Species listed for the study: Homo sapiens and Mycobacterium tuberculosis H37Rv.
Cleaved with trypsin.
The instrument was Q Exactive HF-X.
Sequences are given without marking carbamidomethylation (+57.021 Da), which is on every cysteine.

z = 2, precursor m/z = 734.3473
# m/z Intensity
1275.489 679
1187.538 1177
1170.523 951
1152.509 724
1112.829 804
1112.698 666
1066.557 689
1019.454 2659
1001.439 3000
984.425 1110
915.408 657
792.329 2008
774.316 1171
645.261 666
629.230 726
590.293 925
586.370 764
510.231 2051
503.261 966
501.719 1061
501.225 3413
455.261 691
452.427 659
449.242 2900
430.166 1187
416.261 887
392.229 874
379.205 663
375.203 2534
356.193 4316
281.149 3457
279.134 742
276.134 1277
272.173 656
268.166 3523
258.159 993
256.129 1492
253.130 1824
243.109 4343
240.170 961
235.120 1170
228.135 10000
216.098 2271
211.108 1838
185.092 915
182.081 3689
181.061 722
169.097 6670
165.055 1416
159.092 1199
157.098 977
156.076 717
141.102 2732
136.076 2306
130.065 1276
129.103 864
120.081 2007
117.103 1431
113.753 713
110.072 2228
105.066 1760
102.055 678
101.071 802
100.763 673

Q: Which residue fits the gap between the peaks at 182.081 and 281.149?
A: Difference 99.068, in line with valine (V) (residue mass 99.068).

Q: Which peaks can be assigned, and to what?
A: immonium Q 101.071, immonium F 120.081, immonium Y 136.076, y1 182.081, b2-NH3 211.108, b2 228.135, int SPA 256.129, int PAV 268.166, y2 281.149, b3 375.203, y4 449.242, b4 503.261, b5 590.293, b10-H2O 1001.439, b10 1019.454, b12-NH3 1170.523, b12 1187.538

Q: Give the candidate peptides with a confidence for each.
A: VQFQSGGNNSPAVY (99%)

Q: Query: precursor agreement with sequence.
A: The mass error is +0.7 ppm, as the calculated m/z is 734.3468.